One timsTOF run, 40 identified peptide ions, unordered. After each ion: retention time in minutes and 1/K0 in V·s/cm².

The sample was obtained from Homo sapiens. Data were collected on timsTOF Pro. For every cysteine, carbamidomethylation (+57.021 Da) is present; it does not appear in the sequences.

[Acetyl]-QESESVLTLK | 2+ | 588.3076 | 48.1 min | 0.907
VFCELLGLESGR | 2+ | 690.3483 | 70.5 min | 0.980
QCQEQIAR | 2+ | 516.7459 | 12.9 min | 0.841
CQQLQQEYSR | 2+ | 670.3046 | 24.0 min | 0.940
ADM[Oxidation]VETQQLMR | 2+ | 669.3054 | 36.8 min | 0.943
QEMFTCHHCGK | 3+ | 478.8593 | 14.3 min | 0.774
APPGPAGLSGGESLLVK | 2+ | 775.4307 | 60.3 min | 1.047
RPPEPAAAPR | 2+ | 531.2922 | 16.5 min | 0.875
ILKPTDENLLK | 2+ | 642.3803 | 43.1 min | 0.956
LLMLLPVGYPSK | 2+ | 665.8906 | 84.9 min | 0.961
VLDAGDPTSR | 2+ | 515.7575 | 26.5 min | 0.861
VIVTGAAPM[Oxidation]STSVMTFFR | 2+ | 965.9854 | 79.7 min | 1.154
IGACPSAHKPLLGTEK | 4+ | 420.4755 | 27.3 min | 0.783
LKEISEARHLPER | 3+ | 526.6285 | 58.2 min | 0.828
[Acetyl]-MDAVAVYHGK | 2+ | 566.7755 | 47.2 min | 0.931
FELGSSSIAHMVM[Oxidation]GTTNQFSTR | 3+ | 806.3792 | 73.0 min | 0.941
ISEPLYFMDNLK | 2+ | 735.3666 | 78.3 min | 1.020
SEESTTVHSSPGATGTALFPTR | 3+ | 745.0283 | 44.9 min | 1.054
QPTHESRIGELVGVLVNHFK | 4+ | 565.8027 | 88.2 min | 0.885
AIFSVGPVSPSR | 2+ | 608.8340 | 55.8 min | 0.916
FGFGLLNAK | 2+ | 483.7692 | 67.5 min | 0.840
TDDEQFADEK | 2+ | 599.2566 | 24.0 min | 0.892
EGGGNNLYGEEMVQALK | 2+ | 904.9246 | 64.5 min | 1.114
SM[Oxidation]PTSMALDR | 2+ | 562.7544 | 30.6 min | 0.880
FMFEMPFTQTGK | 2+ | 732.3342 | 83.0 min | 0.995
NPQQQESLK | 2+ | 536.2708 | 13.2 min | 0.874
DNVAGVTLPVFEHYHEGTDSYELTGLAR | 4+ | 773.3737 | 80.2 min | 0.985
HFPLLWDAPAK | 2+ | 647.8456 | 64.3 min | 0.954
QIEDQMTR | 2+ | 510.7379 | 23.6 min | 0.846
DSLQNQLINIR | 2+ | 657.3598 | 61.3 min | 0.971
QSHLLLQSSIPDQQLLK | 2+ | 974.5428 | 64.9 min | 1.187
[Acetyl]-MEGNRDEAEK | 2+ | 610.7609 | 18.3 min | 0.922
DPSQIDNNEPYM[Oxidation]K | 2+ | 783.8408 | 32.3 min | 1.003
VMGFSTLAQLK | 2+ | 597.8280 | 67.3 min | 0.962
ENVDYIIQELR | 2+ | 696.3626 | 72.1 min | 0.983
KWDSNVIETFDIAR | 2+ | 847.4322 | 69.8 min | 1.097
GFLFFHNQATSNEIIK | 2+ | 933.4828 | 67.4 min | 1.156
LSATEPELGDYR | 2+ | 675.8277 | 46.5 min | 0.979
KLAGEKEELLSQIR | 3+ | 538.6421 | 39.8 min | 0.855
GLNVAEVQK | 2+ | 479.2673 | 38.9 min | 0.825